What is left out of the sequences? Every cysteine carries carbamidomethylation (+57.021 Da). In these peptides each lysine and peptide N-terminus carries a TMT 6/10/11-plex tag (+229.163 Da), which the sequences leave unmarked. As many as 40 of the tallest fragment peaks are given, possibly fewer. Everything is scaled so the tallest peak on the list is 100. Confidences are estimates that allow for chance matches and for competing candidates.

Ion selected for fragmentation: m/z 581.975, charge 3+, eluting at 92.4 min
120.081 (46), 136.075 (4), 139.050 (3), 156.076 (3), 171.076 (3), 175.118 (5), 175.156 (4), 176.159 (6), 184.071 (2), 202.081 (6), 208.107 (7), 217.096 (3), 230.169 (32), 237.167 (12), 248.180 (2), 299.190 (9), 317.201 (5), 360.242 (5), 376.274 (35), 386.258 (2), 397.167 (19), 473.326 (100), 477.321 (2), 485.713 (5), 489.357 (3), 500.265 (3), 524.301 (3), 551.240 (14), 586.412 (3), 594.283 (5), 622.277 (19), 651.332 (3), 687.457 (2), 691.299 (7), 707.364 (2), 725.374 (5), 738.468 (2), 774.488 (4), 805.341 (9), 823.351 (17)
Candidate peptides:
* S[Phospho]PGASNFSTLPK: 99%
Modified residues: phosphorylation on S1
Backbone bonds with an ion: 9 of 11
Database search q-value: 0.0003
Source protein: Ubiquitin carboxyl-terminal hydrolase 15 (USP15, Q9Y4E8)
Species: Homo sapiens
Neutral mass: 1742.903 Da
Order taken from the database: P2-G3, S5-N6
Ions assigned:
120.081 46 F immonium
136.075 4 n/a
139.050 3 n/a
156.076 3 n/a
171.076 3 n/a
175.118 5 n/a
175.156 4 n/a
176.159 6 n/a
184.071 2 internal SN-H2O
202.081 6 internal SN
208.107 7 n/a
217.096 3 n/a
230.169 32 cleaved tag
237.167 12 y2(2+)
248.180 2 n/a
299.190 9 n/a
317.201 5 n/a
360.242 5 n/a
376.274 35 y1
386.258 2 n/a
397.167 19 b1
473.326 100 y2
477.321 2 n/a
485.713 5 n/a
489.357 3 n/a
500.265 3 n/a
524.301 3 b4-H3PO4
551.240 14 b3
586.412 3 y3
594.283 5 a4
622.277 19 b4
651.332 3 n/a
687.457 2 y4
691.299 7 b5-H2O
707.364 2 n/a
725.374 5 b6-H3PO4
738.468 2 n/a
774.488 4 y5
805.341 9 b6-H2O
823.351 17 b6

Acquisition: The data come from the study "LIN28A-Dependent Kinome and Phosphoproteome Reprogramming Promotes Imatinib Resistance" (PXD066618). Organism of origin: Homo sapiens. Sample conditions: material: cells; medium: IMDM with GlutaMAX and 10% fetal bovine serum; extract: pSer/pThr phosphopeptides (Ti4+-IMAC). Protein cleavage by trypsin. Instrument: Q Exactive Plus; fragmentation: HCD.